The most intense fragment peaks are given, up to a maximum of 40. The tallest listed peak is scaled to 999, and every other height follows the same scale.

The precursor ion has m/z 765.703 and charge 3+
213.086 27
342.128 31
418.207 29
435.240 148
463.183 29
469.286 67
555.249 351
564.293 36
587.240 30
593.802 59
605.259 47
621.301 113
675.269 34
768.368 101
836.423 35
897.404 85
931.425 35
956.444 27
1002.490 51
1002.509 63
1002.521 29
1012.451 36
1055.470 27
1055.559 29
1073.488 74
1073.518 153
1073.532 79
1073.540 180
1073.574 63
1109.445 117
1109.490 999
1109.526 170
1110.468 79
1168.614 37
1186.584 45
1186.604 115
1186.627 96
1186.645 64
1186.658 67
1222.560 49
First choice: VGQALSVM(+15.99)EAAIPDEFGEPYR
Posterior probability: 90%
Modifications: oxidation on M8 | Elemental formula: C101H155N25O34S | Calculated monoisotopic mass: 2294.0889 Da | Matched intensity: 60% | Backbone bonds with an ion: 9 of 20 | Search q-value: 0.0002 | Neutral mass: 2294.087 Da | Residues whose order the peaks leave open: V1-L5, S6-A10, G17-E18, P19-R21
Explained peaks:
| m/z | ion |
|---|---|
| 435.240 | y3 +PYR |
| 621.301 | y5 +GE |
| 768.368 | y6 +F |
| 897.404 | y7 +E |
| 1012.451 | y8 +D |
| 1109.490 | y9 +P |
| 555.249 | y9++ |
| 1222.560 | y10 +I |
| 469.286 | b5 |
| 1002.490 | b10 |
| 1073.532 | b11 +A |
| 1186.604 | b12 +I |
| 418.207 | y3-NH3 |
| 1168.614 | b12-H2O |
| 213.086 | int PD |
| 342.128 | int PDE |
| 463.183 | int SVM(+15.99)E |

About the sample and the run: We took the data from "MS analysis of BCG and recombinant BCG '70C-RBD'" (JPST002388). Recorded for this sample: organism: Mycobacterium bovis BCG; medium: Sauton medium; extract: SDS-PAGE gel band, in-gel trypsin digest. Protease: trypsin. Which instrument? TripleTOF 5600.